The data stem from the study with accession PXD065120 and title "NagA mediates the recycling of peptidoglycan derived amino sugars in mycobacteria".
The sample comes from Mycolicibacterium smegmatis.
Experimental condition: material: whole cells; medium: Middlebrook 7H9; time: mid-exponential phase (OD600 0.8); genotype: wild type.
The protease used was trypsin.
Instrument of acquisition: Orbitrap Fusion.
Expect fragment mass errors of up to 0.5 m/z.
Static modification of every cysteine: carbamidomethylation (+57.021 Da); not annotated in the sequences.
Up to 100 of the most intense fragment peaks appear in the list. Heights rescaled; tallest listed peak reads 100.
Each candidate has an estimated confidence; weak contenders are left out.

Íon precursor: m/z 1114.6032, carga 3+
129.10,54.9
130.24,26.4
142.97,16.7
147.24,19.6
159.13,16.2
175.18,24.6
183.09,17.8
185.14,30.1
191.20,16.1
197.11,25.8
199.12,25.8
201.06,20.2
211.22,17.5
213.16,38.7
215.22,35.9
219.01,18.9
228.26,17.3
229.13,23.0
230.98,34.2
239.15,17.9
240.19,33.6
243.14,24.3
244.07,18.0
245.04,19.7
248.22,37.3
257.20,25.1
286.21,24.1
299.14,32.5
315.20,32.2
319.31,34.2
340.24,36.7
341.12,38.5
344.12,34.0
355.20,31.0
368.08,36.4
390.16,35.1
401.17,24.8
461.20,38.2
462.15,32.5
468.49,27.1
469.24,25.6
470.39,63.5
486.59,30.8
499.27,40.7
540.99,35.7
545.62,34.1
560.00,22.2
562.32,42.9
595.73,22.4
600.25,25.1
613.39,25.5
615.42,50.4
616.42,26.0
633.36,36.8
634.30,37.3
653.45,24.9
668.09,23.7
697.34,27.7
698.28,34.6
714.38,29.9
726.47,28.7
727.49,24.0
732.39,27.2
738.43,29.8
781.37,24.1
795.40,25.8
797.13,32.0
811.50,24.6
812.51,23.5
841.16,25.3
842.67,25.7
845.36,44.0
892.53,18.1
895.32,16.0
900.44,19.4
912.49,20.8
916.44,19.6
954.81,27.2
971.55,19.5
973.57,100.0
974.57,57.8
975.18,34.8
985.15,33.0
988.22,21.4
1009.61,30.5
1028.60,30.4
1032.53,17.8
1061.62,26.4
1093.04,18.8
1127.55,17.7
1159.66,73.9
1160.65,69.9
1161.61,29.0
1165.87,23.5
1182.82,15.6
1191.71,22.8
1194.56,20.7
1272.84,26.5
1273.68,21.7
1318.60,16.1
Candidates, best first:
1. DLKLNLGSIANTTELTEQQLWGALVATAAATK [99%]
Protein match: Alkyl hydroperoxide reductase AhpD (ahpD, Q50441) | Residues: 16-47 | Taxon: Mycolicibacterium smegmatis | Neutral mass: 3340.788 Da
Peak assignments: y1-H2O (129.10); y1 (147.24); imm(W) (159.13); a2 (201.06); b2 (229.13); y2 (248.22); y3 (319.31); y4 (390.16); y5 (461.20); b4 (470.39); y6 (562.32); y7 (633.36); b6 (697.34); y8-H2O (714.38); y8 (732.39); y9 (845.36); y10 (916.44); b18++ (971.55); y11 (973.57); y11 M+1 (974.57); y12 (1159.66); y23++ (1194.56); y13 (1272.84); y13 M+1 (1273.68)